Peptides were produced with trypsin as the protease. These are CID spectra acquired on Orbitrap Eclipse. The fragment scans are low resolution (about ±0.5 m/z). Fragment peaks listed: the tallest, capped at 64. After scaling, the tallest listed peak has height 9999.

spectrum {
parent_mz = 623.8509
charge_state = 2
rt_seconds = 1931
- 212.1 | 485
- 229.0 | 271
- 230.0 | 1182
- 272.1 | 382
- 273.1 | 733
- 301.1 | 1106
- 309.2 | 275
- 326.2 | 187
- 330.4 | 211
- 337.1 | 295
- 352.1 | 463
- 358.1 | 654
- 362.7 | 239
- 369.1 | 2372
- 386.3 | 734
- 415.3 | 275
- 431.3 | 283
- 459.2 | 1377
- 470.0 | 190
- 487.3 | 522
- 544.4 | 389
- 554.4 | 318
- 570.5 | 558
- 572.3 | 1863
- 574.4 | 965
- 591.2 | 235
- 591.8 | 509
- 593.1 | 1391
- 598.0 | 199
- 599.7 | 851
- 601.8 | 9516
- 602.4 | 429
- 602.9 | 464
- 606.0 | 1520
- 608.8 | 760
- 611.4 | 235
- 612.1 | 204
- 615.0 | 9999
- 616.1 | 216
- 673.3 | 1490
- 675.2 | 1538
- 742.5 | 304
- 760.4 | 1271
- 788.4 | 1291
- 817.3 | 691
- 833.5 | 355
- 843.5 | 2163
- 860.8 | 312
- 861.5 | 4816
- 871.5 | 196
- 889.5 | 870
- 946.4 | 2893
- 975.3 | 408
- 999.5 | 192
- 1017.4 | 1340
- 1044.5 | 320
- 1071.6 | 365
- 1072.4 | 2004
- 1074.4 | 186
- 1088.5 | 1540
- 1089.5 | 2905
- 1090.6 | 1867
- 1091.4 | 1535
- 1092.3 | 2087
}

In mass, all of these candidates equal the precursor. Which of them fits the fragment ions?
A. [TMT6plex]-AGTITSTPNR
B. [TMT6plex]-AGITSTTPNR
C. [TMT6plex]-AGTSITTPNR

Chosen: A ([TMT6plex]-AGTITSTPNR). b and y ions matched: 15 for A, 11 for B and 11 for C.

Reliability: 99%
Marked peaks: y4 at 487.3 | y5 +S at 574.4 | y6 +T at 675.2 | y7 +I at 788.4 | y8 +T at 889.5 | y9 +G at 946.4 | b1 +[TMT6plex]-A at 301.1 | b2 +G at 358.1 | b3 +T at 459.2 | b4 +I at 572.3 | b5 +T at 673.3 | b6 +S at 760.4 | b7 +T at 861.5 | b9 +PN at 1072.4 | y2-NH3 at 272.1 | y3-NH3 at 369.1 | y8-H2O at 871.5 | b4-H2O at 554.4 | b7-H2O at 843.5 | a1 at 273.1 | a3 at 431.3 | a4 at 544.4 | a7 at 833.5 | parent-H2O 2+ at 615.0